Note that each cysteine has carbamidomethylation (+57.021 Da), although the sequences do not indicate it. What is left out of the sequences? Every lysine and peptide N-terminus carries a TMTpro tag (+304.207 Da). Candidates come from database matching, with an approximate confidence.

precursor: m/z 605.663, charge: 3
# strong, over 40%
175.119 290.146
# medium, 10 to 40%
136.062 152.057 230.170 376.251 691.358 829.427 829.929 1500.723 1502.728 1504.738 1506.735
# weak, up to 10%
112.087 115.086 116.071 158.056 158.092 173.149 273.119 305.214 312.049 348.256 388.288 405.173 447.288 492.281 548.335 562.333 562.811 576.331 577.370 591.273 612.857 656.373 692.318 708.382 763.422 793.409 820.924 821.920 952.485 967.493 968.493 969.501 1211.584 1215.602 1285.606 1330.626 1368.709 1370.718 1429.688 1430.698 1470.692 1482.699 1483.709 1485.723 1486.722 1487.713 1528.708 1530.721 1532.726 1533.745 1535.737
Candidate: AAEDKTSVDDR
Reliability: very high
Mods: only the fixed ones | Elemental formula: C63[13C]14H129N17[15N]4O28 | Explained intensity: 46% | Species: Homo sapiens | Cleavage: one end was not made by the enzyme | Residues whose order the peaks leave open: none
Fragment matches: [(112.087, "R-NH3 immonium"), (158.092, "y1-NH3"), (175.119, "y1"), (273.119, "y2-NH3"), (290.146, "y2"), (305.214, "intact tag"), (348.256, "a1"), (376.251, "b1"), (405.173, "y3"), (447.288, "b2"), (548.335, "a3"), (562.333, "b5^2"), (562.811, "y7^2"), (576.331, "b3"), (591.273, "y5"), (612.857, "b6^2"), (656.373, "b7^2"), (691.358, "b4"), (692.318, "y6"), (763.422, "b9^2")]

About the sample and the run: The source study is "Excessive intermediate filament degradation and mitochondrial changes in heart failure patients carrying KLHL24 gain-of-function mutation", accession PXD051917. The origin of the sample is Homo sapiens. Enzyme: trypsin. Data were collected with HCD fragmentation on Orbitrap Exploris 480.